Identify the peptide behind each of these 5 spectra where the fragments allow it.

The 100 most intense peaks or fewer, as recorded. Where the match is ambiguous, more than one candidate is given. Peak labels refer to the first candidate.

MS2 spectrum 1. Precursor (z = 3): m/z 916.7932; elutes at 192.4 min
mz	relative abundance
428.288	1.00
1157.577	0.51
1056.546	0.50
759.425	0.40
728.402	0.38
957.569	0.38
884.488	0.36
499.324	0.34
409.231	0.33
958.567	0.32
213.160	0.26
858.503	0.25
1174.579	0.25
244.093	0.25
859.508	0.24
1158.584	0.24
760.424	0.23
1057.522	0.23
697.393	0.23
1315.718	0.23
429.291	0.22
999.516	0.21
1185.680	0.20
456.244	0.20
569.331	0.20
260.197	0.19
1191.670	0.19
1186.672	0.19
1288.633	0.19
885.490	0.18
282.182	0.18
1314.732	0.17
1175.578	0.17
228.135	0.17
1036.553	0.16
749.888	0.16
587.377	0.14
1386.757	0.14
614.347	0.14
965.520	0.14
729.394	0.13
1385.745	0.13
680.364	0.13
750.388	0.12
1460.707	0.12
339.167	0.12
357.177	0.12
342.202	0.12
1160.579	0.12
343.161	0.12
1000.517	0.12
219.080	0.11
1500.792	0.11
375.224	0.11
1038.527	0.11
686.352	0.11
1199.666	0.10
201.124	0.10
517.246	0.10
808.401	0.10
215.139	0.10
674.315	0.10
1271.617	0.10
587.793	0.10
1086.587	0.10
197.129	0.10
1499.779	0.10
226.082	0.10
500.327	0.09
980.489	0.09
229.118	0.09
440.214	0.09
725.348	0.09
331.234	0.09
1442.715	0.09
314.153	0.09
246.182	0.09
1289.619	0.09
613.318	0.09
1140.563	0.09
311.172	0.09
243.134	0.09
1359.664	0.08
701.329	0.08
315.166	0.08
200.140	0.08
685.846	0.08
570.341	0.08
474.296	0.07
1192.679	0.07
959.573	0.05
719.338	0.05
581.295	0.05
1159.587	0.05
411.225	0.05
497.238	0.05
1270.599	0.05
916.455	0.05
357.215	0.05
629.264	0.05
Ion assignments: 260.197 y2+ +LK | 331.234 y3+ +A | 428.288 y4+ +P | 499.324 y5+ +A | 614.347 y6+ +D | 728.402 y7+ +N | 884.488 y9+ +GV | 999.516 y10+ +D | 1056.546 y11+ +G | 1157.577 y12+ +T | 1288.633 y13+ +M | 1359.664 y14+ +A | 1460.707 y15+ +T | 213.160 b2+ +IV | 342.202 b3+ +E | 456.244 b4+ +N | 569.331 b5+ +L | 697.393 b6+ +Q | 1174.579 b10+ | 1038.527 y11-H2O+ | 1140.563 y12-NH3+ | 1270.599 y13-H2O+ | 1271.617 y13-NH3+ | 680.364 b6-NH3+ | 1442.715 b13-NH3+ | 916.455 precursor+++ | 197.129 internal IT-H2O | 200.140 internal NL-CO | 201.124 internal VE-CO | 215.139 internal IT | 226.082 internal EN-H2O | 228.135 internal NL | 229.118 internal VE | 243.134 internal EI | 244.093 internal EN | 282.182 internal PAL | 339.167 internal ENL-H2O | 343.161 internal VEN | 357.177 internal ENL | 429.291 y4+ iso1 | 500.327 y5+ iso1 | 885.490 y9+ iso1 | 1000.517 y10+ iso1 | 1158.584 y12+ iso1 | 1159.587 y12+ iso2 | 1175.578 b10+ iso1
Suggested sequence: IVENLQSFNEITAMTGDGVNDAPALK selected as M+1
How sure: 90%
Backbone bonds with an ion: 19 of 25 | Measured neutral mass: 2747.358 Da (M+1 peak)

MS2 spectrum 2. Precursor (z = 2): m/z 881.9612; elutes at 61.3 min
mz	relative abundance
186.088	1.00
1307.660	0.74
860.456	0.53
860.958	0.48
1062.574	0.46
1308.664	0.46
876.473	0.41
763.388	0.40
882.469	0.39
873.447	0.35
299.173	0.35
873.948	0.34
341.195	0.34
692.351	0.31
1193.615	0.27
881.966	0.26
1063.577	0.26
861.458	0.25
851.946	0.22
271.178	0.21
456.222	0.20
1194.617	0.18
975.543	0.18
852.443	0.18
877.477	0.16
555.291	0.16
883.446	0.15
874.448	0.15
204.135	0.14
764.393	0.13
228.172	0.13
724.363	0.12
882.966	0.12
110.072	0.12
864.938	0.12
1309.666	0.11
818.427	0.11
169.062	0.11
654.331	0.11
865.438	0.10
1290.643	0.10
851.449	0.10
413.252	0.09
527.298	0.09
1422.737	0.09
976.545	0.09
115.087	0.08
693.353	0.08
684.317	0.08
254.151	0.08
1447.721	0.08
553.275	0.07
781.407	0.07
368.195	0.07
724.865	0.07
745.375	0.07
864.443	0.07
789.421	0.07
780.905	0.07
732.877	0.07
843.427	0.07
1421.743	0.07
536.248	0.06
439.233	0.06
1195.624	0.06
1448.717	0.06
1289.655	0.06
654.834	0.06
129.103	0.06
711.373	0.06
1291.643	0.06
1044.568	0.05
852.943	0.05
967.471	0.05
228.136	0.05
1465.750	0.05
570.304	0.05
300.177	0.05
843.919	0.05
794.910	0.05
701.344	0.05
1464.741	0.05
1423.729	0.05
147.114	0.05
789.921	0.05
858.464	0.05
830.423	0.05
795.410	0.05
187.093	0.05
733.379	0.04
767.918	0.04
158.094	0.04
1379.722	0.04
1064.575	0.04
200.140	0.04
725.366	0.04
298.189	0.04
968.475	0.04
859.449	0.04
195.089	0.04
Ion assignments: 147.114 y1+ +K | 204.135 y2+ +G | 341.195 y3+ +H | 456.222 y4+ +D | 555.291 y5+ +V | 692.351 y6+ +H | 763.388 y7+ +A | 876.473 y8+ +I | 975.543 y9+ +V | 1062.574 y10+ +S | 1193.615 y11+ +M | 1307.660 y12+ +N | 654.331 y12++ | 1464.741 y13+ +R(+0.98) | 732.877 y13++ | 789.421 y14++ +I | 186.088 b2+ +AN | 299.173 b3+ +I | 570.304 b5+ +R(+0.98)N | 701.344 b6+ +M | 129.103 y1-H2O+ | 745.375 y7-H2O+ | 858.464 y8-H2O+ | 859.449 y8-NH3+ | 1044.568 y10-H2O+ | 1289.655 y12-H2O+ | 1290.643 y12-NH3+ | 1447.721 y13-NH3+ | 724.363 y13-NH3++ | 780.905 y14-NH3++ | 169.062 b2-NH3+ | 439.233 b4-NH3+ | 553.275 b5-NH3+ | 684.317 b6-NH3+ | 158.094 a2+ | 271.178 a3+ | 873.447 precursor-NH3++ | 195.089 internal HG | 200.140 internal NI-CO | 228.136 internal NI | 110.072 imm(H) | 187.093 b2+ iso1 | 300.177 b3+ iso1 | 654.834 y12++ iso1 | 693.353 y6+ iso1 | 724.865 y13-NH3++ iso1 | 725.366 y13-NH3++ iso2 | 733.379 y13++ iso1 | 764.393 y7+ iso1 | 781.407 y14-NH3++ iso1 | 789.921 y14++ iso1 | 873.948 precursor-NH3++ iso1 | 874.448 precursor-NH3++ iso2 | 877.477 y8+ iso1 | 976.545 y9+ iso1 | 1063.577 y10+ iso1 | 1064.575 y10+ iso2 | 1194.617 y11+ iso1 | 1195.624 y11+ iso2 | 1291.643 y12-NH3+ iso1 | 1308.664 y12+ iso1 | 1309.666 y12+ iso2 | 1448.717 y13-NH3+ iso1 | 1465.750 y13+ iso1
Suggested sequence: ANIR(+0.98)NMSVIAHVDHGK
How sure: 99%
Backbone bonds with an ion: 14 of 15 | Measured neutral mass: 1761.908 Da

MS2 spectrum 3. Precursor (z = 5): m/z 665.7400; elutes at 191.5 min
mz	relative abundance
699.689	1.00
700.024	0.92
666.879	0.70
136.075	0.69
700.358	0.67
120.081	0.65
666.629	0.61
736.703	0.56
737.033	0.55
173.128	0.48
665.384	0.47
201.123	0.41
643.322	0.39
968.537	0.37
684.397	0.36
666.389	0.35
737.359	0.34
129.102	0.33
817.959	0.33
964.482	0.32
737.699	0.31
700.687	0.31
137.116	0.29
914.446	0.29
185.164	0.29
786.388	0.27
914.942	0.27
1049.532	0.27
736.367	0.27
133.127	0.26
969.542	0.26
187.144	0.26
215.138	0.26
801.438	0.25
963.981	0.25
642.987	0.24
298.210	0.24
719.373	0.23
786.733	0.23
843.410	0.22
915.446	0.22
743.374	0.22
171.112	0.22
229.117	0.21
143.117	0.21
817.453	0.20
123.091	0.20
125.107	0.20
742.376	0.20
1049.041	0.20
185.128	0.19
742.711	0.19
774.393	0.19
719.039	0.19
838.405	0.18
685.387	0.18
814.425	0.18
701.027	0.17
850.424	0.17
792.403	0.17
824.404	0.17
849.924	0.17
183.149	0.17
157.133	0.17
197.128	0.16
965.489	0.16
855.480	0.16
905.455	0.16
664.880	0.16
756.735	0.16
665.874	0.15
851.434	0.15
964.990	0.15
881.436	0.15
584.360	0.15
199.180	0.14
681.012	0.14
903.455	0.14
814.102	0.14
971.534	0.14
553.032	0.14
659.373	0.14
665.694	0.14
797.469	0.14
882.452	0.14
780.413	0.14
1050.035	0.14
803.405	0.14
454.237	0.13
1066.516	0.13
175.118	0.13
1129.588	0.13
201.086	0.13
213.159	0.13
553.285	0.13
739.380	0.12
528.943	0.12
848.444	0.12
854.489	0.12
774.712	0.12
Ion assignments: 175.118 y1+ +R | 659.373 y5+ | 774.393 y6+ +D | 903.455 y7+ +E | 1066.516 y8+ +Y | 792.403 y12++ | 849.924 y13++ +D | 914.446 y14++ +E | 963.981 y15++ +V | 642.987 y15+++ | 1049.041 y17++ +GL | 699.689 y17+++ | 786.388 y19+++ +MQ(+0.98) | 824.404 y20+++ +N | 843.410 y21+++ +G | 684.397 b6+ | 797.469 b7+ +L | 854.489 b8+ +G | 968.537 b9+ +N | 643.322 b12++ +MQ(+0.98)G | 905.455 y14-H2O++ | 120.081 imm(F) | 136.075 imm(Y) | 700.024 y17+++ iso1 | 700.358 y17+++ iso2 | 700.687 y17+++ iso3 | 850.424 y13++ iso1 | 914.942 y14++ iso1 | 915.446 y14++ iso2 | 964.482 y15++ iso1 | 964.990 y15++ iso2 | 965.489 y15++ iso3 | 969.542 b9+ iso1
Suggested sequence: LKLEAELGNMQ(+0.98)GLVEDFKNKYEDEINKR
How sure: 75%
Runners-up: LKLEAELGNMQGLVEDFKNKYEDEINKR selected as M+1, 15%; LKLEAELGN(+0.98)MQGLVEDFKNKYEDEINKR, 10%
Measured neutral mass: 3323.664 Da

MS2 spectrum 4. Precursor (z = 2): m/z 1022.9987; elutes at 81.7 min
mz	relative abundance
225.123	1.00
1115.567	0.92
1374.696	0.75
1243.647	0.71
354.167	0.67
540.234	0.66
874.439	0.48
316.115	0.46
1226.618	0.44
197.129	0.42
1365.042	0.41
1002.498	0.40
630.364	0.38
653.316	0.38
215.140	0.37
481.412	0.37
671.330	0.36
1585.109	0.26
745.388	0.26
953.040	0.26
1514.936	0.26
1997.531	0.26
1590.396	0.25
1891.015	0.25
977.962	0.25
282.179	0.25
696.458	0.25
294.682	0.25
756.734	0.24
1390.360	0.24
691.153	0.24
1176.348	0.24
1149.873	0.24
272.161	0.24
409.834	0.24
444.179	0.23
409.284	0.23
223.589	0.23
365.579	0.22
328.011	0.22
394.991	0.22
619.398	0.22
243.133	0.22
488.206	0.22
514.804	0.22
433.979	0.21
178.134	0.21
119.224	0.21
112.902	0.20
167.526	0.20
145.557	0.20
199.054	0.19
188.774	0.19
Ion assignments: 630.364 y6+ | 745.388 y7+ +D | 874.439 y8+ +E | 1002.498 y9+ +Q | 1115.567 y10+ +L | 1243.647 y11+ +Q | 1374.696 y12+ +M | 243.133 b2+ +(+42.01)-SL | 671.330 b6+ | 1226.618 y11-NH3+ | 225.123 b2-H2O+ | 354.167 b3-H2O+ | 540.234 b5-H2O+ | 653.316 b6-H2O+ | 215.140 a2+ | 316.115 internal EAD
Suggested sequence: (+42.01)-SLEADLMQLQEDLAAAER
How sure: 90%
Backbone bonds with an ion: 8 of 17 | Measured neutral mass: 2043.983 Da

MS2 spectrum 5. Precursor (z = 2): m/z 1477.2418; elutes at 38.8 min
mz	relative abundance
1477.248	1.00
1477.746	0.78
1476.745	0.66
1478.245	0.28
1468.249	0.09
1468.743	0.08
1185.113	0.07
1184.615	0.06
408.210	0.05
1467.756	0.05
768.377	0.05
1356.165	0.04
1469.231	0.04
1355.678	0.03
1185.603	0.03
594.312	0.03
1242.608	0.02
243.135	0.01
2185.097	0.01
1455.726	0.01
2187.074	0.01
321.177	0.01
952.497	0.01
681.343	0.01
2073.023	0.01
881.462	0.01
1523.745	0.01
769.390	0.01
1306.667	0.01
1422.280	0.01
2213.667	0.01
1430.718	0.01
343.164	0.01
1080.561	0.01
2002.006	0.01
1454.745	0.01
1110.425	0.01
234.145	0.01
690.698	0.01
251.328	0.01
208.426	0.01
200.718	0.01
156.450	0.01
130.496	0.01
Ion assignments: 234.145 y2+ +SK | 321.177 y3+ +S | 408.210 y4+ +S | 594.312 y6+ +SV | 681.343 y7+ +S | 768.377 y8+ +S | 881.462 y9+ +L | 952.497 y10+ +A | 1080.561 y11+ +Q | 1523.745 y16+ | 1184.615 y25++ | 243.135 b2+ +IE | 1430.718 b14+ | 2002.006 b20+ | 2073.023 b21+ +A | 1477.248 precursor++ | 343.164 internal PSAS | 1185.113 y25++ iso1 | 1477.746 precursor++ iso1 | 1478.245 precursor++ iso2
Suggested sequence: IEVQ(+0.98)DTSGGTTALRPSASTQALSSSVSSSK
How sure: 80%
Runners-up: IEVQDTSGGTTALRPSASTQALSSSVSSSK selected as M+1, 10%
The 1 Da shift has two readings: isotope or deamidation.
Measured neutral mass: 2952.469 Da

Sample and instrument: Material from Homo sapiens was analysed. Enzyme: trypsin. The experiment used HCD for fragmentation.